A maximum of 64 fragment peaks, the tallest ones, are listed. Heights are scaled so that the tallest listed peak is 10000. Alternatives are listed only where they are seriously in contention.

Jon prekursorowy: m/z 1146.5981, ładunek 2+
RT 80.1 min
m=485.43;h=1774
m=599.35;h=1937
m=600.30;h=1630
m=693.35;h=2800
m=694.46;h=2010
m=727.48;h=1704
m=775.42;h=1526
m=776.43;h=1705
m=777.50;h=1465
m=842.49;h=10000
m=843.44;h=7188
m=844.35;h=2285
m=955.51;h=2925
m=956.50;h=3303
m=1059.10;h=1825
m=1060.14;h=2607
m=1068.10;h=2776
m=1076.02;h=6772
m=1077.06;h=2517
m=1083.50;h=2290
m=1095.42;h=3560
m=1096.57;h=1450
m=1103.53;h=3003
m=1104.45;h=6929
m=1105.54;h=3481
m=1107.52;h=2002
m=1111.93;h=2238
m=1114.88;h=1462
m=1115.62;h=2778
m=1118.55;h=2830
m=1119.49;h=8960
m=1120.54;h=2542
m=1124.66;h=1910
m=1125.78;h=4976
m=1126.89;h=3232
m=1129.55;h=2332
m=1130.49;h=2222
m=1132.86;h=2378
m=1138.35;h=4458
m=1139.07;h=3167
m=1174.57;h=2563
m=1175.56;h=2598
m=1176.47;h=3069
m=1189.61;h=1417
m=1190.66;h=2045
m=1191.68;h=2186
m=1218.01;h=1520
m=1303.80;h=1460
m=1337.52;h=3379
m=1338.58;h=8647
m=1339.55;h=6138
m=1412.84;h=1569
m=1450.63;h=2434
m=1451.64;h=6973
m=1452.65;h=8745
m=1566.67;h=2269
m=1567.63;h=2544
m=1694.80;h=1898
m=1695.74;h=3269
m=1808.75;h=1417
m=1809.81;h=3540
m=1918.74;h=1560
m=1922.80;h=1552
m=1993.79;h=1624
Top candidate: (tmt)-AALNGADIYAGC(nem)C(nem)TLK(tmt), probability 0.90
Modified residues: a TMT 6/10/11-plex tag on the N-terminus, N-ethylmaleimide on C12, N-ethylmaleimide on C13 and a TMT 6/10/11-plex tag on K16 | Molecular formula: C95[13C]8H164N22[15N]2O30S2 | Theoretical neutral mass: 2291.1696 Da | Precursor error: +5.3 ppm | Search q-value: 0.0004 | Species: Mus musculus | Measured neutral mass: 2291.182 Da | Residues whose order the peaks leave open: A1-L3, G5-A6, G11-K16
Ion assignments: 485.43: b3 | 599.35: b4 | 727.48: b6 | 842.49: b7 | 955.51: b8 | 1103.53: y6 | 1118.55: b9 | 1174.57: y7 | 1189.61: b10 | 1337.52: y8 | 1450.63: y9

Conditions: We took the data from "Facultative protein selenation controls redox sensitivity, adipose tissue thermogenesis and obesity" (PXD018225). Organism of origin: Mus musculus. The digest was prepared with trypsin. Fragment spectra were generated by CID and measured on LTQ Orbitrap Velos. Fragment masses are of low resolution, good to about 0.5 m/z.